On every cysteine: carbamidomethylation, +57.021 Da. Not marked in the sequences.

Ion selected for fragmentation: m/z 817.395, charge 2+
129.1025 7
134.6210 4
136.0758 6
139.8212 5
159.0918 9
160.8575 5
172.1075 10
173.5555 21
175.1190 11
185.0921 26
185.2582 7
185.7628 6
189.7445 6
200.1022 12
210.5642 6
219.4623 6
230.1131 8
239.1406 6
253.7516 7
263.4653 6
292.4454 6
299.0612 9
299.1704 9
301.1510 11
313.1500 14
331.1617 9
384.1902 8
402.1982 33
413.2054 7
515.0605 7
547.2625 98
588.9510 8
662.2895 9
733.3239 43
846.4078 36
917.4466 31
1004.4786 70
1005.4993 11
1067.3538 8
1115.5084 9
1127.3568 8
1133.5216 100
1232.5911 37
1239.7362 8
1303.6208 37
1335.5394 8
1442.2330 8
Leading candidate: TTQAVESALADGWER
Assignment confidence: 99%
Modifications: none
Molecular formula: C69H108N20O26
Intensity explained: 77%
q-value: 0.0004
Neutral mass: 1632.775 Da
Residues the ladder does not order: T1-Q3, G12-E14
Ion assignments:
mz,ion
159.0918,immonium W
172.1075,QA-CO internal
175.1190,y1
185.0921,b2-H2O
200.1022,QA internal
230.1131,TQ internal
299.1704,QAV internal
301.1510,TQA internal
313.1500,b3-H2O
331.1617,b3
384.1902,b4-H2O
402.1982,b4
547.2625,y4
662.2895,y5
733.3239,y6
846.4078,y7
917.4466,y8
1004.4786,y9
1115.5084,y10-H2O
1133.5216,y10
1232.5911,y11
1303.6208,y12

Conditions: Proteolysis: trypsin. Mass spectrometer: Orbitrap Fusion.